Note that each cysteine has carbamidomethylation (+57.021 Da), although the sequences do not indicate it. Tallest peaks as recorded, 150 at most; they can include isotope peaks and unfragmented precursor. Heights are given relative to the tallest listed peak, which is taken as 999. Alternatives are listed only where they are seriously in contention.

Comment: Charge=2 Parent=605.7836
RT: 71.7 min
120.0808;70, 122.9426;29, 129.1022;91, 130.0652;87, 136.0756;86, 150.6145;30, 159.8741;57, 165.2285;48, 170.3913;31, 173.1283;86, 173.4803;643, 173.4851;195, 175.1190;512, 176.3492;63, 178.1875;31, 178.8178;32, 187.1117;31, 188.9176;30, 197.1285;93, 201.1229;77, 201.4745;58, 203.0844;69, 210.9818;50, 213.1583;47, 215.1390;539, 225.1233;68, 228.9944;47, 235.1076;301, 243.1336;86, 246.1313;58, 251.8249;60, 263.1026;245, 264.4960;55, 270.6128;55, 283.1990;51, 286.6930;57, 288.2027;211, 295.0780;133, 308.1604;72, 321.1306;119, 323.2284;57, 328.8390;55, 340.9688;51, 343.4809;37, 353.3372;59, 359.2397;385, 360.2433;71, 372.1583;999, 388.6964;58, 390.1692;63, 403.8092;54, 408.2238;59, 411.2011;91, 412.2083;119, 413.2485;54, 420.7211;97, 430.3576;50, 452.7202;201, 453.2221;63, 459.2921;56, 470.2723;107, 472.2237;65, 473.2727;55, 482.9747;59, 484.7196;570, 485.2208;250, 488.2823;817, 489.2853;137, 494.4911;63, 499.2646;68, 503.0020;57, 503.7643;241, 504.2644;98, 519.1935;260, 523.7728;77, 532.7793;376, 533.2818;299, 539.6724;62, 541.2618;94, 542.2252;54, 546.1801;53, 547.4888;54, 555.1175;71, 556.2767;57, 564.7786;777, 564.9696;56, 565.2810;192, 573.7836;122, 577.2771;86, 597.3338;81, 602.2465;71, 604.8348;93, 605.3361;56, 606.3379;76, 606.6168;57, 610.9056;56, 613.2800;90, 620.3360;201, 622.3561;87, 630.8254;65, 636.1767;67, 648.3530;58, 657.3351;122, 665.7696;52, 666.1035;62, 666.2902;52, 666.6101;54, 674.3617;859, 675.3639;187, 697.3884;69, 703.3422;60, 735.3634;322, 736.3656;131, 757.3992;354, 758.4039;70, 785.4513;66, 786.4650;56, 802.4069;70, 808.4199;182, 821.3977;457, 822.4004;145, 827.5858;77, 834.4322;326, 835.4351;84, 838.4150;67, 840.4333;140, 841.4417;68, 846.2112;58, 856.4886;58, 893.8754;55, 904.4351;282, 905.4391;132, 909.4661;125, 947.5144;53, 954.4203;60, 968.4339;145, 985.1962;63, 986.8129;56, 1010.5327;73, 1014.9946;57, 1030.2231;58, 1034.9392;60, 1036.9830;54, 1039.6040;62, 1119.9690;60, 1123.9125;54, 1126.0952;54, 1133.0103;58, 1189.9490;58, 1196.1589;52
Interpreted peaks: 175.12 [y1 +R] | 288.20 [y2 +L] | 359.24 [y3 +A] | 488.28 [y4 +E] | 674.36 [y5 +W] | 821.40 [y6 +M[Oxidation]] | 411.20 [y6^2] | 968.43 [y7 +M[Oxidation]] | 484.72 [y7^2] | 541.26 [y8^2 +I] | 243.13 [b2 +EI] | 390.17 [b3 +M[Oxidation]] | 470.27 [y4-H2O] | 657.34 [y5-NH3] | 757.40 [y6-CH4SO] | 904.44 [y7-CH4SO] | 452.72 [y7-CH4SO^2] | 225.12 [b2-H2O] | 372.16 [b3-H2O] | 519.19 [b4-H2O] | 215.14 [a2] | 573.78 [precursor-CH4SO^2] | 295.08 [int(M[Oxidation]M[Oxidation])] | 360.24 [y3+i] | 453.22 [y7-CH4SO^2+i] | 485.22 [y7^2+i] | 489.29 [y4+i] | 675.36 [y5+i] | 758.40 [y6-CH4SO+i] | 822.40 [y6+i] | 905.44 [y7-CH4SO+i]
Best hit: EIM[Oxidation]M[Oxidation]WEALR
Estimated confidence: 0.99
Elemental formula: C52H83N13O16S2; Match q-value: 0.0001; Source protein: pyruvate dehydrogenase (acetyl-transferring) (CHLRE_03g194200v5, A0A2K3DYL5); Location: 42-50; Taxon: Chlamydomonas reinhardtii; Neutral mass: 1209.553 Da

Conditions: Sample organism: Chlamydomonas reinhardtii. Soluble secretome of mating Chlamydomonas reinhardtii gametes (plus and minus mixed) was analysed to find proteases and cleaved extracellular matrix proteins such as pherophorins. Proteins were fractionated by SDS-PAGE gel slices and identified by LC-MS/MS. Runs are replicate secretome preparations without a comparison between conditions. Sample conditions: material: soluble secretome of mating gametes; extract: SDS-PAGE gel slice, tryptic digest. Digested with trypsin. Acquired on Orbitrap Fusion with HCD.